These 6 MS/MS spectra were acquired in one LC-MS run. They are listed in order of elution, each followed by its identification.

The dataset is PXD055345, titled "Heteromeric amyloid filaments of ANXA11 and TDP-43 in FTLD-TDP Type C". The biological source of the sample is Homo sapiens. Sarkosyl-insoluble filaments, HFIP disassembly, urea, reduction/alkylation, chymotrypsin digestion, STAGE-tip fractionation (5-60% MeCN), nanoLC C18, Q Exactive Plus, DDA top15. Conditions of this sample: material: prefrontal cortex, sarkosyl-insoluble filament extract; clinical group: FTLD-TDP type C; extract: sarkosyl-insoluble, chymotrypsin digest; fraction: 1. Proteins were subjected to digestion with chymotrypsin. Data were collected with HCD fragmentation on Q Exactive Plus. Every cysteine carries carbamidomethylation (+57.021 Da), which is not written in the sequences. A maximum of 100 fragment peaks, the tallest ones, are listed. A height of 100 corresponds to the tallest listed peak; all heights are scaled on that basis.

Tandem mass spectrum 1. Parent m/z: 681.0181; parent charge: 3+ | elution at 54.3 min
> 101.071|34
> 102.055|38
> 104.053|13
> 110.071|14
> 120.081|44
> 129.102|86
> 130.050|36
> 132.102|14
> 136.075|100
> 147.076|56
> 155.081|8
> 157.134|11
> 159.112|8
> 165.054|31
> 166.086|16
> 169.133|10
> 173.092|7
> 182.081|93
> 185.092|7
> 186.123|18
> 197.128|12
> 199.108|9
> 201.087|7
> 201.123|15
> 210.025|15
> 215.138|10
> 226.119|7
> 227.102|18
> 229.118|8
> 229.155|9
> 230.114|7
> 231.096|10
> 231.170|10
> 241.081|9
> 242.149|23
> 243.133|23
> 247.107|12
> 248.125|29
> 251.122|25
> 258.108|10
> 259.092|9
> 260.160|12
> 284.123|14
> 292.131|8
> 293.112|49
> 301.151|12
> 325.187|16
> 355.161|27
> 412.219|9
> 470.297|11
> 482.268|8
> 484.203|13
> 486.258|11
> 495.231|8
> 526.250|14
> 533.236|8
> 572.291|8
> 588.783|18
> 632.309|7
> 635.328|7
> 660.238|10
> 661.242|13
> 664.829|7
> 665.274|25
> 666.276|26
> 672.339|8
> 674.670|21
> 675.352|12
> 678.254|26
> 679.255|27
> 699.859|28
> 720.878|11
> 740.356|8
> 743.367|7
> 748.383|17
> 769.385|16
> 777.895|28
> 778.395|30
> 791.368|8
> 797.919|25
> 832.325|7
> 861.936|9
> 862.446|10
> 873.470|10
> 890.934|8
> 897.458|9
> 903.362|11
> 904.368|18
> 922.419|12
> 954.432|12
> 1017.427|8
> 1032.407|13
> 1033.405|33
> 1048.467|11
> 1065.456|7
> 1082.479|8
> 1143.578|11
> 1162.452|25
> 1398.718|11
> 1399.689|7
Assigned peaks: 132.10 is y1, 260.16 is y2, 486.26 is y4, 897.46 is y8, 1143.58 is b11, 572.29 is b11 2+, 720.88 is b14 2+, 777.90 is b15 2+, 890.93 is b17 2+, 242.15 is y2-H2O, 243.13 is y2-NH3, 769.39 is b15-NH3 2+, 157.13 is a2, 674.67 is p-H2O 3+, 101.07 is Q immonium, 102.06 is E immonium, 778.40 is b15 2+ iso1
Best match: AISREANSKADPSLNPEQL as its M+1 isotope - 85% or none of these - 15%
Modifications: none; From protein: Protein kinase C and casein kinase substrate in neurons protein 2 (PACSIN2, Q9UNF0); Observed mass: 2040.032 Da (M+1 peak)

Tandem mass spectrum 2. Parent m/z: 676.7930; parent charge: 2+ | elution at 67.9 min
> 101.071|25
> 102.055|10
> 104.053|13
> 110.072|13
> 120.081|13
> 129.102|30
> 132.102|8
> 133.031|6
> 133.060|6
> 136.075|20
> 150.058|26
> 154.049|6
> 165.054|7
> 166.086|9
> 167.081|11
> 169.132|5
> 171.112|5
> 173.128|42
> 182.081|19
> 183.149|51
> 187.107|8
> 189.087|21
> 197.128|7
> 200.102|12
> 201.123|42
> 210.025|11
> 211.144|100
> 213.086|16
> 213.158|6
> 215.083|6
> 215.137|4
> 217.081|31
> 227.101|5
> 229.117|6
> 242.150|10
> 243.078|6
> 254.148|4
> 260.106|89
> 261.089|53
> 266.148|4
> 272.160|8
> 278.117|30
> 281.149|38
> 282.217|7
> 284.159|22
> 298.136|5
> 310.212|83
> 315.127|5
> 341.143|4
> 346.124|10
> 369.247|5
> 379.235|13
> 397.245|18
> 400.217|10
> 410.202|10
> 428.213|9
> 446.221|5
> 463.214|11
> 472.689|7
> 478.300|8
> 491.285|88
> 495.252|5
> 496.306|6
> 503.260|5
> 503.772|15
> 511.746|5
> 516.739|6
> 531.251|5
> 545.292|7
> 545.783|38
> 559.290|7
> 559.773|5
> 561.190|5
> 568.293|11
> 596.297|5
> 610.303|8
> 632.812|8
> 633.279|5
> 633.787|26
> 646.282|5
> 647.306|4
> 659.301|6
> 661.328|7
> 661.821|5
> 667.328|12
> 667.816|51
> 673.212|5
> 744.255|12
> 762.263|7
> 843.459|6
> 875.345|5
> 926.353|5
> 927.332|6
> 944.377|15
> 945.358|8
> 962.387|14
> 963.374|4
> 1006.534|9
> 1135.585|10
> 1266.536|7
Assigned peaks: 150.06 is y1, 278.12 is y2, 201.12 is b2, 272.16 is b3, 400.22 is b4, 531.25 is b5, 646.28 is b6, 875.35 is b8, 962.39 is b9, 260.11 is y2-H2O, 261.09 is y2-NH3, 254.15 is b3-H2O, 944.38 is b9-H2O, 945.36 is b9-NH3, 173.13 is a2, 503.26 is a5, 101.07 is Q immonium, 104.05 is M immonium
Best match: TVAQMDDNSIQM - 99%
Modifications: none; Observed mass: 1351.571 Da; Cleavage: one end was not made by the enzyme

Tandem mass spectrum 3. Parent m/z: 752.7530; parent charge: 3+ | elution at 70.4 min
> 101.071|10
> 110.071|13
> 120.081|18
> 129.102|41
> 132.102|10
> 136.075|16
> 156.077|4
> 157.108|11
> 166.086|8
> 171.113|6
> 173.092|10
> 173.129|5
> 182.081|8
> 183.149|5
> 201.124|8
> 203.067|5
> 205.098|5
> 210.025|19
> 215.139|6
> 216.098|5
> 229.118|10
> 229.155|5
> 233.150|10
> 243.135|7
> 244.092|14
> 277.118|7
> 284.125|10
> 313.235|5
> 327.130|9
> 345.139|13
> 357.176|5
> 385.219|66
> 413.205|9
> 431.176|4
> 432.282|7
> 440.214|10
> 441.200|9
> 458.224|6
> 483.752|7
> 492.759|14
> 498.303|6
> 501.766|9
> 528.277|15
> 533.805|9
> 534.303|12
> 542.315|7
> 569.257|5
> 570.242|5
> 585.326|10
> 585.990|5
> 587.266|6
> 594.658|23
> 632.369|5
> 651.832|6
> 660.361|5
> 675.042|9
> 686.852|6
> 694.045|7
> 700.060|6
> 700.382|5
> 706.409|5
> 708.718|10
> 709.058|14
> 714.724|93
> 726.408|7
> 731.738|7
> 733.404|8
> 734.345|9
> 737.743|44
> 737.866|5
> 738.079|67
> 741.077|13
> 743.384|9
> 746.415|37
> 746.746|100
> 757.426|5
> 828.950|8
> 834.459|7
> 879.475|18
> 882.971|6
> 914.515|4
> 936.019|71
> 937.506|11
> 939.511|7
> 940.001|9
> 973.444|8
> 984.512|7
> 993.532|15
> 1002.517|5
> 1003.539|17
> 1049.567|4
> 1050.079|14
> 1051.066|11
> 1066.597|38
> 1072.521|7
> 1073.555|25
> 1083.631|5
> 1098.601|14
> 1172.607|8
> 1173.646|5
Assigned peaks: 132.10 is y1, 233.15 is y2, 1083.63 is y9, 542.32 is y9 2+, 706.41 is y13 2+, 828.95 is y16 2+, 879.48 is y17 2+, 936.02 is y18 2+, 993.53 is y19 2+, 1050.08 is y20 2+, 700.38 is y20 3+, 385.22 is b3, 498.30 is b4, 757.43 is b7, 1002.52 is b10, 501.77 is b10 2+, 1073.56 is b11, 215.14 is y2-H2O, 585.33 is y5-H2O, 1066.60 is y9-NH3, 533.81 is y9-NH3 2+, 984.51 is b10-H2O, 492.76 is b10-H2O 2+, 528.28 is b11-H2O 2+, 882.97 is b17-NH3 2+, 939.51 is b18-NH3 2+, 1003.54 is b19-NH3 2+, 746.42 is p-H2O 3+, 746.75 is p-NH3 3+, 171.11 is internal-AV, 173.09 is internal-TA, 201.12 is internal-LD-CO, 229.12 is internal-LD, 243.14 is internal-EI, 101.07 is Q immonium, 534.30 is y9-NH3 2+ iso1
Best match: RLDLTGTSGTAVPARREIQTL as its M+1 isotope - 99%
Modifications: none; From protein: Heat shock 70 kDa protein 12A (HSPA12A, O43301); Observed mass: 2255.237 Da (M+1 peak)

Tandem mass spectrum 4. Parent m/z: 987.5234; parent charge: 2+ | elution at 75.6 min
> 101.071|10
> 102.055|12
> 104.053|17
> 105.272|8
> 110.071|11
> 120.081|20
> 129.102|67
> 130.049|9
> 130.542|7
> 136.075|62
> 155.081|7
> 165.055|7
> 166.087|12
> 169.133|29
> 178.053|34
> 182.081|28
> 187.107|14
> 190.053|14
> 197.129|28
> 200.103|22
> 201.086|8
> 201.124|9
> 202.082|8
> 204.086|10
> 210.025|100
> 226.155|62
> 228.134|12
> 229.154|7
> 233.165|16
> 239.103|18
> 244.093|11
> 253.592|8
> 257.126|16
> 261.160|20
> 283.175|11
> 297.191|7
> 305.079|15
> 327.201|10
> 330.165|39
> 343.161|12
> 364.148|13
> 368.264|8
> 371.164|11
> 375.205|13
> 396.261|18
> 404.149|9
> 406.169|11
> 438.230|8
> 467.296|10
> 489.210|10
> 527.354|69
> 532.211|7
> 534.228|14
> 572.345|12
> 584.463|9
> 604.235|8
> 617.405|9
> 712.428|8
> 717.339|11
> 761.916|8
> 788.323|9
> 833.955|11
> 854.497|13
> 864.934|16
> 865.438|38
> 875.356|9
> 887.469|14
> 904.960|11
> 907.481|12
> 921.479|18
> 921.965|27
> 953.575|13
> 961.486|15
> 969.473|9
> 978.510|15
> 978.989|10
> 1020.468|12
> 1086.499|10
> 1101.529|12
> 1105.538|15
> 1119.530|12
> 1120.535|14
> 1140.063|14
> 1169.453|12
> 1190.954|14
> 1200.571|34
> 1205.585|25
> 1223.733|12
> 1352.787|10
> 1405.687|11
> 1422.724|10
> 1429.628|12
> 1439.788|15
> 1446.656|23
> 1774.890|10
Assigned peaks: 527.35 is y5, 712.43 is y7, 854.50 is y9, 953.58 is y10, 1223.73 is y13, 1352.79 is y14, 1439.79 is y15, 887.47 is y18 2+, 200.10 is b2, 257.13 is b3, 371.16 is b4, 534.23 is b5, 1020.47 is b10, 1119.53 is b11, 864.93 is b18 2+, 921.48 is b19 2+, 604.24 is b6-NH3, 875.36 is b9-NH3, 1101.53 is b11-H2O, 978.51 is p-NH3 2+, 283.18 is internal-PKG, 297.19 is internal-APK, 396.26 is internal-PKGI, 101.07 is Q immonium, 102.06 is E immonium, 136.08 is Y immonium, 865.44 is b18 2+ iso1, 1120.54 is b11 iso1
Best match: AQGNYSEAAKVAANAPKGIL as its M+1 isotope - 99%
Modifications: none; From protein: Clathrin heavy chain 1 (CLTC, Q00610); Observed mass: 1973.032 Da (M+1 peak)

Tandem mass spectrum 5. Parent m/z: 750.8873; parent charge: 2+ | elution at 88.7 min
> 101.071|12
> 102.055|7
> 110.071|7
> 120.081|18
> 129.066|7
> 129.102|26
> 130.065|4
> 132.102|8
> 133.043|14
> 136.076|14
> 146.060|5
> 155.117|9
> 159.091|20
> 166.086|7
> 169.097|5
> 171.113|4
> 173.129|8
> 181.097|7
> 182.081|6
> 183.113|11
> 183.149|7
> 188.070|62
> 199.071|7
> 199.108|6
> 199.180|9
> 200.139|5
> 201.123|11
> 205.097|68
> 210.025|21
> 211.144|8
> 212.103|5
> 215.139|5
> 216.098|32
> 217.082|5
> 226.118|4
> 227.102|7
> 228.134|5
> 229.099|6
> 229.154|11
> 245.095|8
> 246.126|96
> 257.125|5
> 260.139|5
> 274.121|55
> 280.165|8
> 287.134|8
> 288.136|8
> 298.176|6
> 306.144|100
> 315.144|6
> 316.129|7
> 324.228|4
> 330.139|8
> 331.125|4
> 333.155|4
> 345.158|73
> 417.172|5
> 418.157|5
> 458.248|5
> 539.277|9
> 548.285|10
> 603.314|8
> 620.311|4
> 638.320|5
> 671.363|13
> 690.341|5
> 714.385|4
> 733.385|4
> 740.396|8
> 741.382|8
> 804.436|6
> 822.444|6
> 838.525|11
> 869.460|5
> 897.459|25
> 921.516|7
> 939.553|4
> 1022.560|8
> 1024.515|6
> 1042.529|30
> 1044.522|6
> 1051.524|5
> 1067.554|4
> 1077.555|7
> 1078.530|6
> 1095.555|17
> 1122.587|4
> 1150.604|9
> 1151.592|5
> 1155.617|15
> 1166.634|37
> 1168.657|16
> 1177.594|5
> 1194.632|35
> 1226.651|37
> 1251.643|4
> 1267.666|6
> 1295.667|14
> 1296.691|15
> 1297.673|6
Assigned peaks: 205.10 is y1, 306.14 is y2, 603.31 is y5, 1042.53 is y9, 1155.62 is y10, 1226.65 is y11, 274.12 is b2, 345.16 is b3, 458.25 is b4, 671.36 is b6, 897.46 is b8, 1095.56 is b10, 548.29 is b10 2+, 1194.63 is b11, 1295.67 is b12, 288.14 is y2-H2O, 1024.52 is y9-H2O, 1077.56 is b10-H2O, 1078.53 is b10-NH3, 539.28 is b10-H2O 2+, 1177.59 is b11-NH3, 133.04 is a1, 246.13 is a2, 869.46 is a8, 1166.63 is a11, 741.38 is p-H2O 2+, 171.11 is internal-IG, 173.13 is internal-TV-CO, 181.10 is internal-PT-H2O, 183.11 is internal-TV-H2O, 199.11 is internal-PT, 201.12 is internal-TV, 227.10 is internal-PE, 280.17 is internal-PTV-H2O, 298.18 is internal-PTV, 102.06 is E immonium, 159.09 is W immonium
Best match: CLAIGRPEPTVTW as its M+1 isotope - 99%
Modifications: only the fixed ones; From protein: Opioid-binding protein/cell adhesion molecule (OPCML, Q14982); Observed mass: 1499.760 Da (M+1 peak)

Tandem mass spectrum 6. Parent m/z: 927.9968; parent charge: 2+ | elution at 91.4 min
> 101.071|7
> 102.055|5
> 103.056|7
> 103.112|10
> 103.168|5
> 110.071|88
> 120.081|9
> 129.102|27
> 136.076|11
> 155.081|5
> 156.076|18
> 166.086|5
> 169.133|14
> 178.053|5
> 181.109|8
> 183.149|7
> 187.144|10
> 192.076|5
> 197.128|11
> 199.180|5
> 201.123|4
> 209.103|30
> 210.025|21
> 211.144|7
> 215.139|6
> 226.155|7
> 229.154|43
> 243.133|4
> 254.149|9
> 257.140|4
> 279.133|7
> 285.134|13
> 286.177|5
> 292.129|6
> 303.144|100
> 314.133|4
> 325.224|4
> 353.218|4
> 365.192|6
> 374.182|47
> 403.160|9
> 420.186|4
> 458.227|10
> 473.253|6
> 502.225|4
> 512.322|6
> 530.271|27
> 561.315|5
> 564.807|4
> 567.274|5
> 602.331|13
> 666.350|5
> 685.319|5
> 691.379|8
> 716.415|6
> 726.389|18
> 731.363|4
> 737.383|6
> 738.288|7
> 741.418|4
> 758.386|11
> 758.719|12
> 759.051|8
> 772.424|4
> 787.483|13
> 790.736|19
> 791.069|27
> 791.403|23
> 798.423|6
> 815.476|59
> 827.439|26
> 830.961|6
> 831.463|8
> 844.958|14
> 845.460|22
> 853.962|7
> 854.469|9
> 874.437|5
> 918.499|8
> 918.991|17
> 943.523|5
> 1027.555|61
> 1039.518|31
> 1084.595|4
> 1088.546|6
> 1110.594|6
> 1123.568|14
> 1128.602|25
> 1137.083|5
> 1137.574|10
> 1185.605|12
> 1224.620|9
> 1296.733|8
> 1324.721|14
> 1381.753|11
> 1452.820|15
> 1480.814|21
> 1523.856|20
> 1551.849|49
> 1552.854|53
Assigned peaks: 166.09 is y1, 303.14 is y2, 374.18 is y3, 473.25 is y4, 530.27 is y5, 726.39 is y7, 827.44 is y8, 1039.52 is y10, 512.32 is b4, 815.48 is b7, 1027.56 is b9, 1128.60 is b10, 564.81 is b10 2+, 1324.72 is b12, 1381.75 is b13, 691.38 is b13 2+, 1480.81 is b14, 1551.85 is b15, 844.96 is b16 2+, 285.13 is y2-H2O, 1110.59 is b10-H2O, 199.18 is a2, 787.48 is a7, 1296.73 is a12, 1452.82 is a14, 1523.86 is a15, 918.50 is p-H2O 2+, 918.99 is p-NH3 2+, 169.13 is internal-VP-CO, 181.11 is internal-AH-CO, 197.13 is internal-VP, 209.10 is internal-AH, 215.14 is internal-IE-CO, 243.13 is internal-IE, 254.15 is internal-PVG, 314.13 is internal-PDT, 353.22 is internal-PVGV, 365.19 is internal-GVAH, 561.32 is internal-PVGVAH, 567.27 is internal-PDTPVG, 102.06 is E immonium, 110.07 is H immonium, 120.08 is F immonium, 845.46 is b16 2+ iso1, 1552.85 is b15 iso1
Best match: LIERGFVPDTPVGVAHF as its M+1 isotope - 99%
Modifications: none; From protein: IQ motif and SEC7 domain-containing protein 1 (IQSEC1, Q6DN90); Observed mass: 1853.979 Da (M+1 peak)